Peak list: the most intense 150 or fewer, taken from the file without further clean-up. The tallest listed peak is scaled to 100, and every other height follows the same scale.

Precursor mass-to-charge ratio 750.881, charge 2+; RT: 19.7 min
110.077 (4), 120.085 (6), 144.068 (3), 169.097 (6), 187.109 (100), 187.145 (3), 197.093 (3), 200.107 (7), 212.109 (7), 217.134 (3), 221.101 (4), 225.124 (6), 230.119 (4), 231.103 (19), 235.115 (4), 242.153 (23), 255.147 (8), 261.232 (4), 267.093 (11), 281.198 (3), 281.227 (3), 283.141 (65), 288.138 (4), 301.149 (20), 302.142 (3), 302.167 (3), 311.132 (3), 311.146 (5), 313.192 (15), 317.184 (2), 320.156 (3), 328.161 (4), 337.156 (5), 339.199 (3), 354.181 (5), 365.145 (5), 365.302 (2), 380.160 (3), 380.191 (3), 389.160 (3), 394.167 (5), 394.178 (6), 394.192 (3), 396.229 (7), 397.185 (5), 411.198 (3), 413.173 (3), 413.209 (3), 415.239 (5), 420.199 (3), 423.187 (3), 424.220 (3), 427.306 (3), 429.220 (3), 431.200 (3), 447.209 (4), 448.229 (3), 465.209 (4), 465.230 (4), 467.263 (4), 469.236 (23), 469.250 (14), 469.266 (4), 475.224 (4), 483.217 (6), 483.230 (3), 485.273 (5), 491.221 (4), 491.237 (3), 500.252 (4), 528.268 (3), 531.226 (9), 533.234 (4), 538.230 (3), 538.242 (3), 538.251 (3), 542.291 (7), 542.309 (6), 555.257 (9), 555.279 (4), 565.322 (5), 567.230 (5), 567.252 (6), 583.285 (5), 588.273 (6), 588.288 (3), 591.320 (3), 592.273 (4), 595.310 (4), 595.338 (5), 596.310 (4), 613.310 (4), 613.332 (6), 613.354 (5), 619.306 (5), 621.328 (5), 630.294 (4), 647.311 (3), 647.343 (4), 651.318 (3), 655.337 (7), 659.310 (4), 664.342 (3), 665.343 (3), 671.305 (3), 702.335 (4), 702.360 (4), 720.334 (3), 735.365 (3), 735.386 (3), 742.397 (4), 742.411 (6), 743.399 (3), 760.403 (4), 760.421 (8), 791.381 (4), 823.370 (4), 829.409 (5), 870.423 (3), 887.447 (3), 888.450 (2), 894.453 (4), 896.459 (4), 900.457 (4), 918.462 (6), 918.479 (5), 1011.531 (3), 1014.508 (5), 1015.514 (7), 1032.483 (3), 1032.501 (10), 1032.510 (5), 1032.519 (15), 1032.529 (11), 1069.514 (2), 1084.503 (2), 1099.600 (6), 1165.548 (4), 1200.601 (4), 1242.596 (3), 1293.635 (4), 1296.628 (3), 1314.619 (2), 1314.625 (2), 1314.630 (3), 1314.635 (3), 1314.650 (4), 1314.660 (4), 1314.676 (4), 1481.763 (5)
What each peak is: y2-H2O (169.097) | y2 (187.109) | b2-NH3 (225.124) | b2 (242.153) | y3-H2O (283.141) | y3 (301.149) | b3 (313.192) | TAF internal (320.156) | QAQ internal (328.161) | y4-H2O (354.181) | PANP internal (380.191) | NPAN internal (397.185) | b4-NH3 (424.220) | y5 (469.236) | b5 (542.291) | y6 (583.285) | b6-H2O (595.310) | b6-NH3 (596.310) | b6 (613.332) | b7-H2O (742.397) | b7-H2O iso1 (743.399) | b7 (760.403) | b8-H2O (829.409) | y9-H2O (870.423) | b9-H2O (900.457) | b9 (918.462) | b10-H2O (1014.508) | b10-NH3 (1015.514) | b10 (1032.510) | b12 (1200.601) | y13-NH3 (1242.596) | b13-H2O (1296.628) | b13 (1314.650)
Shortlist:
- IQAQTAFSANPANPA (high, 99%)
Calculated monoisotopic mass: 1499.7369 Da | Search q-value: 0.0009 | Taxon: Homo sapiens

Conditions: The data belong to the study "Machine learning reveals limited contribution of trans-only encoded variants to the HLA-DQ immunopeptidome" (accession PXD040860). Source species: Homo sapiens. Experimental condition: run type: fraction series; strain: IHW09100; material: HLA-homozygous B lymphoblastoid cells; medium: RPMI with 15% fetal bovine serum and sodium pyruvate; extract: HLA-DQ-bound peptides (SPVL3 antibody affinity eluate); fraction: RP-HPLC fraction 19. Digestion protocol: none (no protease). Spectrometer: TripleTOF 5600.